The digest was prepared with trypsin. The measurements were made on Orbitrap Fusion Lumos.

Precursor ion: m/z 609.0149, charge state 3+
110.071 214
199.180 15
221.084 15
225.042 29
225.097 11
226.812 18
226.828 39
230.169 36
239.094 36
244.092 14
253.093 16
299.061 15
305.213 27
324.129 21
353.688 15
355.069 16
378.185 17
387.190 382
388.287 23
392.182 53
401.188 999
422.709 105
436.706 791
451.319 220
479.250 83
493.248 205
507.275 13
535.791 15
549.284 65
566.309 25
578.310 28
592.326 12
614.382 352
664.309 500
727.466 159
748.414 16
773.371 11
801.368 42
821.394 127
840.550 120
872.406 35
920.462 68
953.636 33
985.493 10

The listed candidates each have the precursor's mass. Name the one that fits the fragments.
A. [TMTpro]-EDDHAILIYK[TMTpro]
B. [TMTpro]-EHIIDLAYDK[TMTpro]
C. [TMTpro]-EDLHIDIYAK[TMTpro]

Option A.

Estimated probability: 99%
Peak identities: 110.071 imm. H | 225.097 int DH-CO | 253.093 int DH | 305.213 cleaved tag | 324.129 int DHA | 392.182 b4-H2O++ | 401.188 b4++ | 436.706 b5++ | 451.319 y1 | 493.248 b6++ | 549.284 b2 | 614.382 y2 | 664.309 b3 | 727.466 y3 | 773.371 a4 | 801.368 b4 | 840.550 y4 | 872.406 b5 | 953.636 y5 | 985.493 b6